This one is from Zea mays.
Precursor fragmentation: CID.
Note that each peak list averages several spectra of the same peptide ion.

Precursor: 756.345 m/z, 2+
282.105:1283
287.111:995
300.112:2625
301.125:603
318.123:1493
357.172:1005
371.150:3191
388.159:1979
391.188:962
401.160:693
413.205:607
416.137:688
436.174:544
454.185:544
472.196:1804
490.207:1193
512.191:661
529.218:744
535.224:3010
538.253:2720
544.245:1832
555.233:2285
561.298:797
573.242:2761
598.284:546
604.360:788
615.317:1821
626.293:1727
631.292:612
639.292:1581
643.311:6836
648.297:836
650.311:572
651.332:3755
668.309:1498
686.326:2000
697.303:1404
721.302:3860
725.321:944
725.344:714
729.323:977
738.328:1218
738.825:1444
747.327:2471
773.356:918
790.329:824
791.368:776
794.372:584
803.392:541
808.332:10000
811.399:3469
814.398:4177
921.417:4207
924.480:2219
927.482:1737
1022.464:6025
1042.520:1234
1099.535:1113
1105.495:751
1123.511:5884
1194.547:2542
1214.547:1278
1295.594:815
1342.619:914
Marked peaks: 287.111 y2 +HM | 388.159 y3 +T | 535.224 y4 +F | 721.302 y5 +W | 808.332 y6 +S | 921.417 y7 +L | 1022.464 y8 +T | 1123.511 y9 +T | 1194.547 y10 +A | 1295.594 y11 +T | 648.297 y11^2 | 318.123 b3 +DTT | 490.207 b5 +AT | 791.368 b8 +TLS | 790.329 y6-H2O | 1105.495 y9-H2O | 639.292 y11-H2O^2 | 300.112 b3-H2O | 371.150 b4-H2O | 472.196 b5-H2O | 573.242 b6-H2O | 686.326 b7-H2O | 773.356 b8-H2O | 747.327 p-H2O^2
Suggested sequence: DTTATTLSWFTHM 0.99
Modifications: none
Elemental formula: C67H98N16O22S
Calculated monoisotopic mass: 1510.6762 Da